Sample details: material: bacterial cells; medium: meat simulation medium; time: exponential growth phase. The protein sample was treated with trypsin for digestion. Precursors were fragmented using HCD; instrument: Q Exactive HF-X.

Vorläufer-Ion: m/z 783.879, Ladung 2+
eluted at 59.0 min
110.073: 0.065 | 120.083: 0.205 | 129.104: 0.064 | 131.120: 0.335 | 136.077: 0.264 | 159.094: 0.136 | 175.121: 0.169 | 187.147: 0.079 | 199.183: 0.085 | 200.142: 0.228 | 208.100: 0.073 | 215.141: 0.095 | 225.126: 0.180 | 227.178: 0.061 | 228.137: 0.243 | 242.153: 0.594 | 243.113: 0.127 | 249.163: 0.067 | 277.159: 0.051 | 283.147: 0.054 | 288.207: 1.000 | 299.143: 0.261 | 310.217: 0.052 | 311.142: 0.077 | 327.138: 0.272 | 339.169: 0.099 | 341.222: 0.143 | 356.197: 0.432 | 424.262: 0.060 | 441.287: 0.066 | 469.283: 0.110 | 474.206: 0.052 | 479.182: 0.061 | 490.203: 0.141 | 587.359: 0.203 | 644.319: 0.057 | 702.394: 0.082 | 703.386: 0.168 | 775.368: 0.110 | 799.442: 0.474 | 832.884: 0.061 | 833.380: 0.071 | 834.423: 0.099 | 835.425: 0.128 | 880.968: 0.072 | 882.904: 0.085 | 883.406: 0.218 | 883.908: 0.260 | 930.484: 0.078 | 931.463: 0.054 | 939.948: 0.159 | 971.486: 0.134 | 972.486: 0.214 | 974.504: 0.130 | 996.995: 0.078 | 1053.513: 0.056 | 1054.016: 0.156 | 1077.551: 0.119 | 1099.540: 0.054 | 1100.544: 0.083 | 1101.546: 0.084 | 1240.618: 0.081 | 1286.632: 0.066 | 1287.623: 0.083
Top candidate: YYYFMPN[Deamidated]GIELR - 99%
Modified residues: deamidation on N7
Theoretical neutral mass: 1565.7225 Da
Backbone bonds with an ion: 7 of 11
From protein: dextransucrase (KIJ07_01180, A0ABS7V231)
Protein positions: 1200-1211
Taxon: Leuconostoc gelidum
Order not fixed by the main ion series: P6-N7, G8-E10
Matched peaks:
110.073: 0.065 = unknown | 120.083: 0.205 = imm F | 129.104: 0.064 = unknown | 131.120: 0.335 = unknown | 136.077: 0.264 = imm Y | 159.094: 0.136 = unknown | 175.121: 0.169 = y1 | 187.147: 0.079 = unknown | 199.183: 0.085 = unknown | 200.142: 0.228 = unknown | 208.100: 0.073 = unknown | 215.141: 0.095 = unknown | 225.126: 0.180 = unknown | 227.178: 0.061 = unknown | 228.137: 0.243 = unknown | 242.153: 0.594 = unknown | 243.113: 0.127 = unknown | 249.163: 0.067 = unknown | 277.159: 0.051 = unknown | 283.147: 0.054 = unknown | 288.207: 1.000 = y2 | 299.143: 0.261 = a2 | 310.217: 0.052 = unknown | 311.142: 0.077 = unknown | 327.138: 0.272 = b2 | 339.169: 0.099 = unknown | 341.222: 0.143 = unknown | 356.197: 0.432 = unknown | 424.262: 0.060 = unknown | 441.287: 0.066 = unknown | 469.283: 0.110 = unknown | 474.206: 0.052 = YYF internal | 479.182: 0.061 = unknown | 490.203: 0.141 = b3 | 587.359: 0.203 = y5 | 644.319: 0.057 = unknown | 702.394: 0.082 = unknown | 703.386: 0.168 = unknown | 775.368: 0.110 = prec-17^2+ | 799.442: 0.474 = y7 | 832.884: 0.061 = unknown | 833.380: 0.071 = unknown | 834.423: 0.099 = unknown | 835.425: 0.128 = unknown | 880.968: 0.072 = unknown | 882.904: 0.085 = unknown | 883.406: 0.218 = unknown | 883.908: 0.260 = unknown | 930.484: 0.078 = y8 | 931.463: 0.054 = unknown | 939.948: 0.159 = unknown | 971.486: 0.134 = unknown | 972.486: 0.214 = unknown | 974.504: 0.130 = unknown | 996.995: 0.078 = unknown | 1053.513: 0.056 = unknown | 1054.016: 0.156 = unknown | 1077.551: 0.119 = y9 | 1099.540: 0.054 = unknown | 1100.544: 0.083 = unknown | 1101.546: 0.084 = unknown | 1240.618: 0.081 = y10 | 1286.632: 0.066 = unknown | 1287.623: 0.083 = unknown